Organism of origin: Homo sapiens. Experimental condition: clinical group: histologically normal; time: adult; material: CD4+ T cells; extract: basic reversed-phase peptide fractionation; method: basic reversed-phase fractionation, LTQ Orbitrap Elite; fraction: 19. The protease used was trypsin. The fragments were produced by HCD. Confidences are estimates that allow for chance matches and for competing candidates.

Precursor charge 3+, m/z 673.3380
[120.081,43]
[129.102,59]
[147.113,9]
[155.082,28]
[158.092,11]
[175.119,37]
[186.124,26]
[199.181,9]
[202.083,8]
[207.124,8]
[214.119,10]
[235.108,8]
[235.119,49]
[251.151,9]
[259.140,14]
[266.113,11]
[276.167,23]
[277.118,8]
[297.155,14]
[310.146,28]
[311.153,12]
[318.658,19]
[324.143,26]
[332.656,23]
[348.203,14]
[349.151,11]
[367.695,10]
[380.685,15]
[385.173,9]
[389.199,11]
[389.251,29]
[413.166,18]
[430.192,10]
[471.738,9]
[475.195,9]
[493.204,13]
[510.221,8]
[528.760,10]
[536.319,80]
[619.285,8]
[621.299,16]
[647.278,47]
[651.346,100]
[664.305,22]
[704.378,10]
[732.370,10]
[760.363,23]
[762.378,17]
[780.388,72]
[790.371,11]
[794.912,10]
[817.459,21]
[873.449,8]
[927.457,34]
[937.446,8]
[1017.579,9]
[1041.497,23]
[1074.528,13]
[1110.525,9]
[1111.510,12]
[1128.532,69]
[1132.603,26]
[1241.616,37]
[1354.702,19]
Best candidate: (+43.01)-KEEPHLLSNFEDFLTR
Probability: 99%
Modifications: carbamylation on the N-terminus | Monoisotopic mass: 2016.9905 Da | Explained intensity: 73% | Bond coverage: 12 of 15 | From protein: EF-hand calcium-binding domain-containing protein 4B (CRACR2A, Q9BSW2) | Location: 188-203 | Measured neutral mass: 2016.992 Da
Labelled peaks:
* 651.346 = y5
* 536.319 = y4
* 780.388 = y6
* 1128.532 = y9
* 235.119 = internal PH
* 647.278 = b5-NH3
* 120.081 = Imm-F
* 175.119 = y1
* 1241.616 = y10
* 927.457 = y7
* 389.251 = y3
* 186.124 = y3-H2O^2+
* 324.143 = b5-NH3^2+
* 332.656 = b5^2+
* 760.363 = b6-NH3
* 276.167 = y2
* 1041.497 = y8
* 664.305 = b5
* 1354.702 = y11
* 413.166 = b3-NH3
* 762.378 = y6-H2O
* 380.685 = b6-NH3^2+
* 348.203 = internal PHL
* 259.140 = y2-NH3
* 493.204 = internal EEPH
* 1074.528 = b9-NH3
* 1111.510 = y9-NH3
* 349.151 = internal SNF
* 389.199 = b6^2+
* 158.092 = y1-NH3
* 430.192 = b3
* 794.912 = y13^2+
* 251.151 = internal HL
* 1110.525 = y9-H2O
* 510.221 = b4-NH3
* 207.124 = internal PH-CO
* 202.083 = internal SN
* 873.449 = b7-NH3
* 277.118 = internal FE